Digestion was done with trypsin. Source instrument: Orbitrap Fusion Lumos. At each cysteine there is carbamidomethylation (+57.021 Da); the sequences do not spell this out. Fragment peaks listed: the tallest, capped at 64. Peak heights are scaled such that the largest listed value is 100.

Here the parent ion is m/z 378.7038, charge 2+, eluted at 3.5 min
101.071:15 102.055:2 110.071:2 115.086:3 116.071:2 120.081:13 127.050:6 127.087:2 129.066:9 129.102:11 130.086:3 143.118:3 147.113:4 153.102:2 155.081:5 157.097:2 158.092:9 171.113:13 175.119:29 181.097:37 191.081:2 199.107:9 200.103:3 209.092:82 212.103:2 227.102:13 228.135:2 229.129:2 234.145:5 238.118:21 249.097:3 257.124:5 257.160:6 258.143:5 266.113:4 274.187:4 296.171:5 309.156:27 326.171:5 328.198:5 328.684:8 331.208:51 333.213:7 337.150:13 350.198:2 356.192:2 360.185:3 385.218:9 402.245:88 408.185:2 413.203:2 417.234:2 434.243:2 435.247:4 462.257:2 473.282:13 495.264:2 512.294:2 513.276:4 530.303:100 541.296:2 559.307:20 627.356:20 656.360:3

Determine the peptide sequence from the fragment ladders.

Precursor: m/z 378.7038; charge: 2+; neutral mass: 755.393 Da.

y ladder, starting at 19.018 for water plus a proton, read from the C-terminus:
y1 175.119: +156.101 = R
y2 274.187: +99.068 = V
y3 331.208: +57.021 = G
y4 402.245: +71.037 = A
y5 473.282: +71.037 = A
y6 530.303: +57.021 = G
y7 627.356: +97.053 = P
Difference between MH+ and the last y ion: 129.04 = E

The matched sequence, EPGAAGVR, has a theoretical mass of 755.393 Da.

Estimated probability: 0.99
Peak assignments:
m/z 101.07: int. GA-CO
m/z 102.06: a1
m/z 127.09: int. PG-CO
m/z 129.07: int. GA
m/z 129.10: int. GV-CO
m/z 155.08: int. PG
m/z 157.10: int. GV
m/z 158.09: y1-NH3
m/z 175.12: y1
m/z 199.11: a2
m/z 200.10: int. GAA
m/z 209.09: b2-H2O
m/z 227.10: b2
m/z 228.14: int. AGV
m/z 257.12: int. GAAG
m/z 257.16: y2-NH3
m/z 266.11: b3-H2O
m/z 274.19: y2
m/z 331.21: y3
m/z 337.15: b4-H2O
m/z 385.22: y4-NH3
m/z 402.25: y4
m/z 408.19: b5-H2O
m/z 473.28: y5
m/z 513.28: y6-NH3
m/z 530.30: y6
m/z 627.36: y7